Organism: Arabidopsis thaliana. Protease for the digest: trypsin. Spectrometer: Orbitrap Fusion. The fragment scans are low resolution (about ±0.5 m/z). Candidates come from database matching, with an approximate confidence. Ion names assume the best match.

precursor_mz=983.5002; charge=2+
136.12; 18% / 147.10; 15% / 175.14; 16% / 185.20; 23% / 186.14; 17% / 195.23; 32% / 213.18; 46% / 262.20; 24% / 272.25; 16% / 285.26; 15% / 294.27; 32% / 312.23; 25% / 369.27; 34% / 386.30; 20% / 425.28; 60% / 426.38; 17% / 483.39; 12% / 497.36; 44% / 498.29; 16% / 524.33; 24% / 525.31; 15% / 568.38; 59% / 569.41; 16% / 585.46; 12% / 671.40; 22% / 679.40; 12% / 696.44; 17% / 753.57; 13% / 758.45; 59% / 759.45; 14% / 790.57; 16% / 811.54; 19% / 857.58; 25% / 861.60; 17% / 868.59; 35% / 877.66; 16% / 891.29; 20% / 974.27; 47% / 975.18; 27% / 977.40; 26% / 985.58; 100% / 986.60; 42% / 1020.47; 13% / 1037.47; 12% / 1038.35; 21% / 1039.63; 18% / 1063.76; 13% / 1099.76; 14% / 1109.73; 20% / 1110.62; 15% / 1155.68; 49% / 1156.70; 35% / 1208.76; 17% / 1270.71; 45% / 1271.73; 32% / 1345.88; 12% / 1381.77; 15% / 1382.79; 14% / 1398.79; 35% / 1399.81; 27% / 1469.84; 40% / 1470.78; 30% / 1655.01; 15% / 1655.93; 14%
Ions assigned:
147.10  y1 +K
262.20  y2 +D
425.28  y3 +Y
524.33  y4 +V
671.40  y5 +F
758.45  y6 +S
857.58  y7 +V
985.58  y9 +GA
1155.68  y11 +GI
1270.71  y12 +D
1398.79  y13 +Q
1469.84  y14 +A
1655.01  y16 +GQ
877.66  y17²⁺ +V
213.18  b2 +[+26.0157]-VS
312.23  b3 +V
369.27  b4 +G
497.36  b5 +Q
568.38  b6 +A
696.44  b7 +Q
811.54  b8 +D
868.59  b9 +G
1109.73  b12 +IGA
1208.76  b13 +V
1381.77  y13-NH3
790.57  y15-H2O²⁺
195.23  b2-H2O
294.27  b3-H2O
679.40  b7-NH3
185.20  a2
974.27  precursor-H2O²⁺
136.12  imm. Y
426.38  y3 13C
498.29  b5 13C
569.41  b6 13C
759.45  y6 13C
986.60  y9 13C
1110.62  b12 13C
1156.70  y11 13C
1271.73  y12 13C
1382.79  y13-NH3 13C
1399.81  y13 13C
1470.78  y14 13C
1655.93  y16 13C
Candidate: [+26.0157]-VSVGQAQDGIGAVSFVYDK
Estimated probability: 85%
Matched intensity: 80%
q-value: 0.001
Order not fixed by the main ion series: V1-S2, G11-A12